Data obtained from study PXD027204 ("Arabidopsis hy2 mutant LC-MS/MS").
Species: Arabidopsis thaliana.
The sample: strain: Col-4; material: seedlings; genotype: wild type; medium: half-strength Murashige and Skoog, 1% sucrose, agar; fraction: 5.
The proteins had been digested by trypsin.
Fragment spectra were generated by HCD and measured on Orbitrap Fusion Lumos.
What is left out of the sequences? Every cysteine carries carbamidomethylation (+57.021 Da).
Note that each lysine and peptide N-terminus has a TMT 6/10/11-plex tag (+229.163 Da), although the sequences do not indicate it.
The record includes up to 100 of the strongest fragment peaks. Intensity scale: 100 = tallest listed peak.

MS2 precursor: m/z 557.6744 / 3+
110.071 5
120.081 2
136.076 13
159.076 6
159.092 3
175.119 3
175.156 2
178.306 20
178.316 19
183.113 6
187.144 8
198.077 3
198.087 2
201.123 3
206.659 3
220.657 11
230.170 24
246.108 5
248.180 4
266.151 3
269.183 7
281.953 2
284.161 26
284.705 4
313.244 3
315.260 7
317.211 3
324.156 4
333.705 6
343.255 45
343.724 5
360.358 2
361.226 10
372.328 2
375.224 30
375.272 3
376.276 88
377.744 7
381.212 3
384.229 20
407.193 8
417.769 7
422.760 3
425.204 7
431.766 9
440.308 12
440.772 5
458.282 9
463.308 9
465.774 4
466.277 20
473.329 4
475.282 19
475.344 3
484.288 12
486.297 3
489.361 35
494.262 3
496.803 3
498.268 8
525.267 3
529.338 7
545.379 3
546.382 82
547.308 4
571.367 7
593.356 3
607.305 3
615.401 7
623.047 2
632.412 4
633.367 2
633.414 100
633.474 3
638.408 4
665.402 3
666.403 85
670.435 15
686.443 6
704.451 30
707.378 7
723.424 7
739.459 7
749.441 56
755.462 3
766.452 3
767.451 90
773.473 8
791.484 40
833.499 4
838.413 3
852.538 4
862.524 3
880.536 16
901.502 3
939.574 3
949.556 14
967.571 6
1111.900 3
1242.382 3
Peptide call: LPPETLSASGLK
Certainty: very high, 99%
Calculated mass: 1670.0020 Da; Precursor mass error: -0.4 ppm; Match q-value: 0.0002; Measured neutral mass: 1670.001 Da
Peak assignments:
633.414 y4
767.451 b5
376.276 y1
666.403 b4
546.382 y3
749.441 b5-H2O
343.255 b1
791.484 y6
489.361 y2
704.451 y5
230.170 intact tag
880.536 b6
949.556 b7-H2O
440.308 b2
773.473 y6-H2O
315.260 a1
425.204 internal PPET
615.401 y4-H2O
739.459 a5
967.571 b7
183.113 internal LS-H2O
686.443 y5-H2O
159.076 internal SA
343.724 y5-H2O(2+)
246.108 internal SAS
324.156 internal PPE
638.408 a4
852.538 a6
201.123 internal LS
862.524 b6-H2O
939.574 a7
317.211 y4(2+)